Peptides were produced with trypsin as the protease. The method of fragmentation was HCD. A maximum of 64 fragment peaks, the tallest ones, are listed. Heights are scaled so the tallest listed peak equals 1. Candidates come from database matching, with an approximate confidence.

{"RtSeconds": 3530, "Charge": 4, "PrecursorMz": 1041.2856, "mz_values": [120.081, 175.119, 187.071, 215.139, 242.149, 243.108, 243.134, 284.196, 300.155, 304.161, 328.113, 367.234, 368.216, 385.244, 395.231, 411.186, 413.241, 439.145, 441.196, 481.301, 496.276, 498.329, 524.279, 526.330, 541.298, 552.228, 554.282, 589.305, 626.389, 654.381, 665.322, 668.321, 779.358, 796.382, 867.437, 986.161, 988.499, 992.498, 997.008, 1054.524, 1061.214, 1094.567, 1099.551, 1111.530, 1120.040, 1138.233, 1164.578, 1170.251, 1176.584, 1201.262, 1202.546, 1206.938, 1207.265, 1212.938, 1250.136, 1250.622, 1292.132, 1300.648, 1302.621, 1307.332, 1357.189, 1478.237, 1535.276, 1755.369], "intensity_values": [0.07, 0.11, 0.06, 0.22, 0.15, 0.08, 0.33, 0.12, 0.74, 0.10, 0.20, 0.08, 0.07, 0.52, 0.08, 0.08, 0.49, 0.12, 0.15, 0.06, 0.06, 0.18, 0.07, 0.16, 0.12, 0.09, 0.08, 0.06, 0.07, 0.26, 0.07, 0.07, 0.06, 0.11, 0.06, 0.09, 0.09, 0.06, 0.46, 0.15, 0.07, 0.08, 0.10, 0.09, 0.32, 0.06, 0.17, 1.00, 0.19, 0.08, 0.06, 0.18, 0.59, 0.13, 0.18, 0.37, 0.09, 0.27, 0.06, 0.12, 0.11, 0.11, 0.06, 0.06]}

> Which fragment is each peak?
175.119 y1; 304.161 y2; 589.305 y4; 997.008 y16 2+; 1054.524 y17 2+; 1120.040 y18 2+; 1176.584 y19 2+; 1300.648 y21 2+; 867.437 y21 3+; 1357.189 y22 2+; 1478.237 y24 2+; 1061.214 y26 3+; 1099.551 y27 3+; 1170.251 y29 3+; 1212.938 y30 3+; 1250.622 y31 3+; 1307.332 y33 3+; 243.134 b2; 300.155 b3; 413.241 b4; 526.330 b5; 654.381 b6; 1094.567 b10; 988.499 y16-NH3 2+; 1111.530 y18-NH3 2+; 1292.132 y21-NH3 2+; 395.231 b4-H2O; 215.139 a2; 385.244 a4; 498.329 a5; 626.389 a6; 187.071 internal-EG; 242.149 internal-IQ; 243.108 internal-NQ; 284.196 internal-GLI; 328.113 internal-PDD; 441.196 internal-PDDL; 554.282 internal-PDDLI; 668.321 internal-PDDLIN; 120.081 immonium F

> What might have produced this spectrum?
LEGLIQPDDLINQLTFIMDANQTYLVSERLEREER (near certain, 99%)

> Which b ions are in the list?
b2, b3, b4, b5, b6 and b10.

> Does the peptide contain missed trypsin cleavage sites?
The number of missed sites is 2: after R29 and R32.

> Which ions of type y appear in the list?
y1, y2, y4, y16, y17, y18, y19, y21, y22, y24, y26, y27, y29, y30, y31 and y33.

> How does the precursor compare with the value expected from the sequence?
From the calculated m/z, 1041.2836, an error of +1.9 ppm follows.